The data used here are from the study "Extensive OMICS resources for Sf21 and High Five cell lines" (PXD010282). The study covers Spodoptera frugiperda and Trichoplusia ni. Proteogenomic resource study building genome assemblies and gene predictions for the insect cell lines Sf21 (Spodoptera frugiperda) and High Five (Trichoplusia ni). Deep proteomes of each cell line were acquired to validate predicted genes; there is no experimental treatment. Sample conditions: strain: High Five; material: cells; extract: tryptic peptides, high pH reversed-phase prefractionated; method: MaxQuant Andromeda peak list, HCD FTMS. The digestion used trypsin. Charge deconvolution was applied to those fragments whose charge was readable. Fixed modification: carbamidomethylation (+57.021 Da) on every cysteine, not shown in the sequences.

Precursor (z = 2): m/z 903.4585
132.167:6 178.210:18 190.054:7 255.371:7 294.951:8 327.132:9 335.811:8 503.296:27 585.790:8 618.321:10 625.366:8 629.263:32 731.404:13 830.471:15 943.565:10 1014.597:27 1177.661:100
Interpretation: [Acetyl]-M[Oxidation]DPNIYALVLDTLNR
P(correct): 0.99
Modified residues: acetylation on the N-terminus and oxidation on M1
Calculated monoisotopic mass: 1804.9029 Da
Precursor mass error: -0.3 ppm
Matched intensity: 80%
Bond coverage: 8 of 14
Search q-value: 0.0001
Residues the ladder does not order: D2-I5, T12-R15
Identified fragments: 190.05 b1 | 327.13 internal DPN | 503.30 y4 | 618.32 y5 | 629.26 b5 | 731.40 y6 | 830.47 y7 | 943.57 y8 | 1014.60 y9 | 1177.66 y10